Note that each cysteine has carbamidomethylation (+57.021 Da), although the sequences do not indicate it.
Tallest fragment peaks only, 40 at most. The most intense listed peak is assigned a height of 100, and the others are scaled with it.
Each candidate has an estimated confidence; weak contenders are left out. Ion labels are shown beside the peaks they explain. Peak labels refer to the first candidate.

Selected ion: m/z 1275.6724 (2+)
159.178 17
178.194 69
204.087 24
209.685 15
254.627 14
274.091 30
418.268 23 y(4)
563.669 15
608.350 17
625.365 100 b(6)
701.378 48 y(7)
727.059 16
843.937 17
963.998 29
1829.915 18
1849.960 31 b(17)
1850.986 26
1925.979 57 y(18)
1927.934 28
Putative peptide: KPSALQPPNTLMELSLEPADSLAK
Confidence: toss-up, 60%
Precursor neutral mass: 2549.330 Da

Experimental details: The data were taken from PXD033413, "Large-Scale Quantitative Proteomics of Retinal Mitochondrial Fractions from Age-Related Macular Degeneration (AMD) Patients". In terms of species, the sample is from Homo sapiens. Recorded for this sample: material: retinal pigment epithelium, organelle-enriched fraction; clinical group: early AMD (Minnesota Grading System stage 2). Digest: trypsin. Mass spectrometer used: Orbitrap Fusion Lumos.